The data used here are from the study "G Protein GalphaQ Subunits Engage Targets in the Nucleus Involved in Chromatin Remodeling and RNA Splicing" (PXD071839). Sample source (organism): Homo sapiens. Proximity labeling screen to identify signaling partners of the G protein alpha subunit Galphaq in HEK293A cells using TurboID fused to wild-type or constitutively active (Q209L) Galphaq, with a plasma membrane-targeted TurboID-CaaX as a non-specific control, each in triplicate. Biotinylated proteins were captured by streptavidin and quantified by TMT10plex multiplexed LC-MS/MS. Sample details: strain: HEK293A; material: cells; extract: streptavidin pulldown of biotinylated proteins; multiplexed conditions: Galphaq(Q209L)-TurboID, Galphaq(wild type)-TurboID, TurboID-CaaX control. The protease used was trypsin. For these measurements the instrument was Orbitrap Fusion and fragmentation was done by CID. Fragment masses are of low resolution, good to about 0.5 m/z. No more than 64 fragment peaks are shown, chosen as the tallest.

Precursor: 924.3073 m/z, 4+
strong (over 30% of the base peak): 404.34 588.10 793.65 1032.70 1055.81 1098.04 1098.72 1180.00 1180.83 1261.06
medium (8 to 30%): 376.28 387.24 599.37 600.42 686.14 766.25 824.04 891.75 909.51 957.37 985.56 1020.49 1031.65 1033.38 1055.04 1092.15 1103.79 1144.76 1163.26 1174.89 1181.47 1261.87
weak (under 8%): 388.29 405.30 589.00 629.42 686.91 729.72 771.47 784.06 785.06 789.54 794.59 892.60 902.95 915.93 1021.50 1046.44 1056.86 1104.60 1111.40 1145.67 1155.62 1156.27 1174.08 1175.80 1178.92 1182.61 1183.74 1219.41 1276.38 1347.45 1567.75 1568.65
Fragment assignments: [(387.24, "y3"), (599.37, "y5"), (1031.65, "y6"), (1144.76, "y7"), (957.37, "y15(2+)"), (1055.04, "y17(2+)"), (1261.06, "y21(2+)"), (1098.04, "y25(3+)"), (404.34, "b1"), (629.42, "b3"), (588.10, "b5(2+)"), (686.14, "b7(2+)"), (729.72, "b8(2+)"), (793.65, "b9(2+)"), (891.75, "b11(2+)"), (1020.49, "b14(2+)"), (1183.74, "b17(2+)"), (1219.41, "b18(2+)"), (1032.70, "b21(3+)"), (376.28, "a1"), (1174.89, "b5 or b17-H2O(2+)"), (405.30, "b1 M+1"), (600.42, "y5 M+1"), (1145.67, "y7 M+1")]
Proposed sequence: (tmtpro)-VPQIK(tmtpro)PVSQPVGAEQQAALLK(tmtpro)PDLVR, probability 99%
Modified residues: a TMTpro tag on the N-terminus, a TMTpro tag on K5 and a TMTpro tag on K21
Elemental formula: C149[13C]21H288N38[15N]6O45
Intensity explained: 46%
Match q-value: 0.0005
From protein: Serine/threonine-protein kinase WNK3 (WNK3, Q9BYP7)
Residues: 675-700
Taxon: Homo sapiens